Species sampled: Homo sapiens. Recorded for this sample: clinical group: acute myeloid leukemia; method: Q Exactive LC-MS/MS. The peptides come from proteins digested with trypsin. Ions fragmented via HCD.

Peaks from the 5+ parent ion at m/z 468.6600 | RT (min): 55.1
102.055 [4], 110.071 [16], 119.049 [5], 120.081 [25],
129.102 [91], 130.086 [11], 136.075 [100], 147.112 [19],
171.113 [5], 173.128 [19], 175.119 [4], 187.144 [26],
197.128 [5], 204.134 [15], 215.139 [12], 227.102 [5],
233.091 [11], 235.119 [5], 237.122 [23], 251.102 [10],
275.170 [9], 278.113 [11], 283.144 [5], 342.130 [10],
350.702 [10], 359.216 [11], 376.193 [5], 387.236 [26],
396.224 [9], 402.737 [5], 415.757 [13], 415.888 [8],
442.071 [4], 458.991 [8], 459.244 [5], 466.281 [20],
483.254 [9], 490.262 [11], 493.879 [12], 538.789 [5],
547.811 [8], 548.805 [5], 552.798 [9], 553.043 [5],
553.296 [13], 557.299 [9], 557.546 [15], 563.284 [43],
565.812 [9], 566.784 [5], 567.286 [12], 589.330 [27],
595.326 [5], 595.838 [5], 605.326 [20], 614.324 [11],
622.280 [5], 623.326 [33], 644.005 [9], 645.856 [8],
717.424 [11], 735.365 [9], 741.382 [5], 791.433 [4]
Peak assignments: 147.112 (y1) | 204.134 (y2) | 275.170 (y3) | 490.262 (y5) | 589.330 (y6) | 717.424 (y7) | 359.216 (y7^2+) | 415.757 (y8^2+) | 466.281 (y9^2+) | 547.811 (y10^2+) | 605.326 (y11^2+) | 171.113 (b2) | 565.812 (b11^2+) | 623.326 (b12^2+) | 415.888 (b12^3+) | 129.102 (y1-18) | 130.086 (y1-17) | 237.122 (y5-17^2+) | 350.702 (y7-17^2+) | 396.224 (b5-17) | 557.299 (b11-17^2+) | 614.324 (b12-18^2+) | 187.144 (internal-TL-28) | 197.128 (internal-TL-18) | 215.139 (internal-TL) | 227.102 (internal-PE) | 342.130 (internal-PED) | 102.055 (Imm-E) | 136.075 (Imm-Y)
Likeliest peptide: LGGKGYKLSPEDYTLKVSQAGK
P(correct): 99%
PTMs: none
Mass error: +4.4 ppm
Explained intensity: 61%
Cleavages seen: 11 of 21
Taxon: Homo sapiens
Order not fixed by the main ion series: L1-G2, G3-E11, S18-Q19